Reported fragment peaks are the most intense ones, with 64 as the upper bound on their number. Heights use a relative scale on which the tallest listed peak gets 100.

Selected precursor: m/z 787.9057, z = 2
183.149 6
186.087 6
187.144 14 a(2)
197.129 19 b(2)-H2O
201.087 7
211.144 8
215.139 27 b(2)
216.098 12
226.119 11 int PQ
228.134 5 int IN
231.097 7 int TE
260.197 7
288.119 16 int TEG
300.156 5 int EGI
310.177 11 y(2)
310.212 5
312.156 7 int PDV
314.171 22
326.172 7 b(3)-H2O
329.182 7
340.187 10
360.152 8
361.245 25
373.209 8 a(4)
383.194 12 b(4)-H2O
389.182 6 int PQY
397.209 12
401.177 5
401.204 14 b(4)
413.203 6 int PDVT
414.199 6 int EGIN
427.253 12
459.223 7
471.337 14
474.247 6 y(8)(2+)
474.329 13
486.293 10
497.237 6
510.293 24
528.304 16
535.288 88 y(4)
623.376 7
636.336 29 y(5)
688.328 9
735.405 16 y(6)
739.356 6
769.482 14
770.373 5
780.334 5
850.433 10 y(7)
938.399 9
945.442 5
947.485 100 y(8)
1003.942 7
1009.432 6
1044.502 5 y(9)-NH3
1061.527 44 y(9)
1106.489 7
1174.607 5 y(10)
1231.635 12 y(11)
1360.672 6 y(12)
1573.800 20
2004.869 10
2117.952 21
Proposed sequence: LTEGINPDVTPQYK
P(correct): 99%
Elemental formula: C70H111N17O24; Precursor error: -1.2 ppm; Matched intensity: 57%; Backbone bonds with an ion: 10 of 13; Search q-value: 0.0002

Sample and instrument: Sample from Saccharomyces cerevisiae. Conditions of this sample: material: affinity pull-down eluate. The protease used was trypsin. Source instrument: Orbitrap Fusion Lumos. These are deconvoluted peaks, so an ion of higher charge, the precursor included, can appear at its 1+ m/z.